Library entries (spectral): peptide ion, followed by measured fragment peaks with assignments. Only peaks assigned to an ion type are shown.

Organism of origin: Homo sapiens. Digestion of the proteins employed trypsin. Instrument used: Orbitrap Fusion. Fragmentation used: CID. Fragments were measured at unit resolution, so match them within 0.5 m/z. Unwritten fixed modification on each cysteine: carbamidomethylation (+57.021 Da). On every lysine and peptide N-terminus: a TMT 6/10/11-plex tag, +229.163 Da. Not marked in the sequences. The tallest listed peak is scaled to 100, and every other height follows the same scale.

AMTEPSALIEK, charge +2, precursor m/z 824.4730
301.27	9	b1
376.33	19	y1
432.33	14	b2
505.39	19	y2 or a3
533.36	14	b3
618.43	17	y3
634.38	15	a4
644.51	9	b4-H2O
662.36	54	b4
663.39	7	b4 isotope
731.46	11	y4
815.51	20	precursor-H2O++
846.50	6	b6
917.25	15	b7
986.57	100	y7
1216.46	17	y9
1272.43	15	b10
1273.43	5	b10 isotope
1347.64	12	y10
Match confidence: 99%

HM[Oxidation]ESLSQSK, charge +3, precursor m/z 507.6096
339.77	15	y4++
365.70	33	b4++
376.32	62	y1
377.25	10	y1 isotope
413.35	45	b5-H2O++
422.36	41	b5++
456.94	43	b6-H2O++
463.44	100	y2
465.72	55	b6++
486.24	62	a2
501.65	56	precursor-H2O+++
520.88	34	b7-H2O++
529.84	38	b7++
573.44	50	b8++
591.34	27	y3
678.29	29	y4
Match confidence: 99%

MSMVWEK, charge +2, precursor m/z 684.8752
333.26	16	a1
361.28	28	b1
376.34	92	y1
448.35	38	b2
505.32	46	y2
551.33	19	a3
561.18	43	b3-H2O
579.34	100	b3
580.42	12	b3 isotope
675.92	56	precursor-H2O++
678.29	31	b4
691.35	63	y3
692.43	13	y3 isotope
790.47	71	y4
921.49	38	y5
993.43	75	b6
Match confidence: 99%